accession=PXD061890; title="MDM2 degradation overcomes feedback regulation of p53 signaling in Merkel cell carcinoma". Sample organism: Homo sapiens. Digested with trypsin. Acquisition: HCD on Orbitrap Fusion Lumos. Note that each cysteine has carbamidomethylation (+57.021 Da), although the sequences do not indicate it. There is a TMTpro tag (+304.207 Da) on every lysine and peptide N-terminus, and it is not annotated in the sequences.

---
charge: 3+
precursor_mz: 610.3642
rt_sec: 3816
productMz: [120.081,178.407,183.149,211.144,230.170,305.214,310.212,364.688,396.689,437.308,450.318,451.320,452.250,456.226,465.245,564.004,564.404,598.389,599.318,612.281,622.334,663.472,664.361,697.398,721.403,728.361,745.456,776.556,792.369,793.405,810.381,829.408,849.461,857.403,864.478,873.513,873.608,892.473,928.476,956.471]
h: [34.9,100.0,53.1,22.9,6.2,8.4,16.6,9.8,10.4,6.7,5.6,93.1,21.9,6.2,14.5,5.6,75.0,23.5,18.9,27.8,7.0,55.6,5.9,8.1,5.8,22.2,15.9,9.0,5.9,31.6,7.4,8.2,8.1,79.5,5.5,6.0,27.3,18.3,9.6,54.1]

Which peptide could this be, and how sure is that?
M[Oxidation]FEEVPIVIK, probability 0.99

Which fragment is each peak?
m/z 120.081: immonium F
m/z 183.149: internal PI-CO
m/z 211.144: internal PI
m/z 305.214: cleaved tag
m/z 310.212: internal VPI
m/z 437.308: y5²⁺
m/z 451.320: y1
m/z 452.250: b1
m/z 564.404: y2
m/z 599.318: b2
m/z 663.472: y3
m/z 664.361: b3-CH4SO
m/z 728.361: b3
m/z 776.556: y4
m/z 793.405: b4-CH4SO
m/z 829.408: a4
m/z 857.403: b4
m/z 873.608: y5
m/z 892.473: b5-CH4SO
m/z 928.476: a5
m/z 956.471: b5